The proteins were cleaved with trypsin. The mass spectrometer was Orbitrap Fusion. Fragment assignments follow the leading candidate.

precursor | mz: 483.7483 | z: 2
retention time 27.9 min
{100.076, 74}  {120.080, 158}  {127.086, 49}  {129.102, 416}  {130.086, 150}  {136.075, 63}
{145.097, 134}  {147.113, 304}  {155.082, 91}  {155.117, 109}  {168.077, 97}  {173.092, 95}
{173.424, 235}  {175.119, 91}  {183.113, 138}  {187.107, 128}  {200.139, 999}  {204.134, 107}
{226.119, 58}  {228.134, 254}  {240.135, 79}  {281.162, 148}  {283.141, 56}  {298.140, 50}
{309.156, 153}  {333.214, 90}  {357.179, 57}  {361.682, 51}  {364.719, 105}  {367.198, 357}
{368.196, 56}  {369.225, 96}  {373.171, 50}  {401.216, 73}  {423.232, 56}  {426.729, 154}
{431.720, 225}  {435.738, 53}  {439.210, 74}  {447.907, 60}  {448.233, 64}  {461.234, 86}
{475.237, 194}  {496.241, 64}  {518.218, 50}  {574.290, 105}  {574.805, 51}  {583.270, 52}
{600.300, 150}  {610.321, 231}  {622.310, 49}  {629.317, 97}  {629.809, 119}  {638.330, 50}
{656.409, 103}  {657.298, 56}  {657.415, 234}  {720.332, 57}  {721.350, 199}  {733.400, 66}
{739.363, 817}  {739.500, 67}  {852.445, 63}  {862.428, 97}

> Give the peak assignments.
* 200.14 = a2
* 739.36 = y6
* 129.10 = y1-H2O
* 367.20 = y3
* 147.11 = y1
* 228.13 = b2
* 610.32 = y5
* 721.35 = y6-H2O
* 475.24 = precursor-NH3²⁺
* 426.73 = y7²⁺
* 130.09 = y1-NH3
* 600.30 = b5
* 187.11 = y2-NH3
* 204.13 = y2
* 852.45 = y7
* 136.08 = imm Y
* 357.18 = b3
* 583.27 = b5-NH3
* 373.17 = internal EKD

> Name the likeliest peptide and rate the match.
NIEKDYGK, probability 0.99